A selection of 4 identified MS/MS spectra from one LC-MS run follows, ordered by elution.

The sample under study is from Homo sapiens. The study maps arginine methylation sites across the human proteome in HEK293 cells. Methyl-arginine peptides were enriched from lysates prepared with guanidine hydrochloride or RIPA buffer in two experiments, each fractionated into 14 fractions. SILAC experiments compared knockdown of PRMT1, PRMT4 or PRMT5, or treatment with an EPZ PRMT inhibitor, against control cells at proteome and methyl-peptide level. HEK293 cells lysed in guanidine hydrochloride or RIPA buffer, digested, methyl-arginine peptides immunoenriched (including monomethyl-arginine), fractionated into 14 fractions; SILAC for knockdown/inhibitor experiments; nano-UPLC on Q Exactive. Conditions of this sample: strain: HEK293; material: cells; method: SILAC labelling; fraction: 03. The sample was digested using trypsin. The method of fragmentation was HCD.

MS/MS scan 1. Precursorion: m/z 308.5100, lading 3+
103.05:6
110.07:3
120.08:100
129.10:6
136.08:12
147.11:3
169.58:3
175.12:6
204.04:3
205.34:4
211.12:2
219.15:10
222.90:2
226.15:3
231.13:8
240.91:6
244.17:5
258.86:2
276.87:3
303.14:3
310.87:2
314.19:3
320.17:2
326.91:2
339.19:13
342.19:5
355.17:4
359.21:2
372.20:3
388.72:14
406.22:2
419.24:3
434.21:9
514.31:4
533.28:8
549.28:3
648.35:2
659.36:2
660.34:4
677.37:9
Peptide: FVYRNPK, 99%
Monoisotopic mass: 922.5025 Da; Precursor error: +6.1 ppm; From protein: CCAAT/enhancer-binding protein zeta (CEBPZ, Q03701); Stretches of unproven order: R4-N5
Fragment assignments: imm. F 120.08; y1-H2O 129.10; imm. Y 136.08; y1 147.11; a2 219.15; y2-H2O 226.15; y2 244.17; internal YR 320.17; y5²⁺ 339.19; y6²⁺ 388.72; internal VYR 419.24; internal YRN 434.21; y4 514.31; internal VYRN 533.28; b4-NH3 549.28; y5-NH3 660.34; y5 677.37

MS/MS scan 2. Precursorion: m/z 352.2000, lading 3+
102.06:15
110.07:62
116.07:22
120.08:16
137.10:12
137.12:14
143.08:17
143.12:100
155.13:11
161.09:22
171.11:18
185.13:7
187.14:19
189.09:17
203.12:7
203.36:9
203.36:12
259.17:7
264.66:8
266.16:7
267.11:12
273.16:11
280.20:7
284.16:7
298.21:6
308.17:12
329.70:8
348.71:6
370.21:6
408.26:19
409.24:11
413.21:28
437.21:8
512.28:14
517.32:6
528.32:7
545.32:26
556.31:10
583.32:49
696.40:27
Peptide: AVSTIAVHEK, 99%
Monoisotopic mass: 1053.5819 Da; Precursor error: -3.5 ppm; From protein: Integrator complex assembly factor WDR73 (WDR73, Q6P4I2); Stretches of unproven order: A1-V2, S3-T4, H8-K10
Fragment assignments: imm. E 102.06; imm. H 110.07; a2 143.12; internal ST-CO 161.09; b2 171.11; internal IA 185.13; internal ST 189.09; internal HE 267.11; internal AVH 308.17; y6²⁺ 348.71; y3 413.21; internal AVHE 437.21; y4 512.28; y5 583.32; y6 696.40

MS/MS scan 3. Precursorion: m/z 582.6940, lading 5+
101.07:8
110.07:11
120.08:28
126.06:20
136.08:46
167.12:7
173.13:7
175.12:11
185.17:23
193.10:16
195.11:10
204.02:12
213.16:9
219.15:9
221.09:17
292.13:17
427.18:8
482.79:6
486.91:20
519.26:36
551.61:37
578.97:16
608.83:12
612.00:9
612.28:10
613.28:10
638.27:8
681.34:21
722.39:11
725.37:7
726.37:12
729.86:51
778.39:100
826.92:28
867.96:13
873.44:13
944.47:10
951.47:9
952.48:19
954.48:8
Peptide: TGHMPNYQFVYQNLHDVSVPGPRPR, 90%
Monoisotopic mass: 2908.4191 Da; Precursor error: +5.0 ppm; From protein: Up-regulator of cell proliferation (URGCP, Q8TCY9); Stretches of unproven order: T1-M4, P5-N6, Y7-F9, Y11-Q12, N13-L14, H15-D16, V17-P24
Fragment assignments: imm. Q 101.07; imm. H 110.07; imm. F 120.08; imm. Y 136.08; y1 175.12; b4 427.18; y9²⁺ 482.79; internal YQNL 519.26; y15³⁺ 578.97; y11²⁺ 608.83; y16³⁺ 612.00; b6 638.27; y13²⁺ 722.39; y15²⁺ 867.96

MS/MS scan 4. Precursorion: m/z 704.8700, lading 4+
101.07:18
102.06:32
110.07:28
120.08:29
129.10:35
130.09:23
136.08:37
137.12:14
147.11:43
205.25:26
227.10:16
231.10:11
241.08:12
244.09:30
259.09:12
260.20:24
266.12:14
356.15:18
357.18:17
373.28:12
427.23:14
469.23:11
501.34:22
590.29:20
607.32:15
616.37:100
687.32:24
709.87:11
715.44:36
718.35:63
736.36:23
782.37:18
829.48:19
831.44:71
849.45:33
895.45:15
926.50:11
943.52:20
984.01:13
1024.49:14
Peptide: EEIVHQLPSNKPEELENNVDQILK as its M+1 isotope, 90%
Monoisotopic mass: 2814.4400 Da; From protein: Adenylate kinase isoenzyme 6 (AK6, Q9Y3D8); Stretches of unproven order: I3-Q6, P8-E16
Fragment assignments: imm. Q 101.07; a1 102.06; imm. H 110.07; y1-H2O 129.10; y1-NH3 130.09; y1 147.11; internal PE 227.10; a2 231.10; b2-H2O 241.08; internal EN 244.09; b2 259.09; y2 260.20; internal HQ 266.12; internal PEE 356.15; internal LEN 357.18; y3 373.28; internal PSNK 427.23; internal PEEL 469.23; y4 501.34; b5-H2O 590.29; y5 616.37; y6 715.44; b6-H2O 718.35; b6 736.36; y7 829.48; b7-H2O 831.44; b7 849.45; y8-NH3 926.50; y8 943.52; y17²⁺ 984.01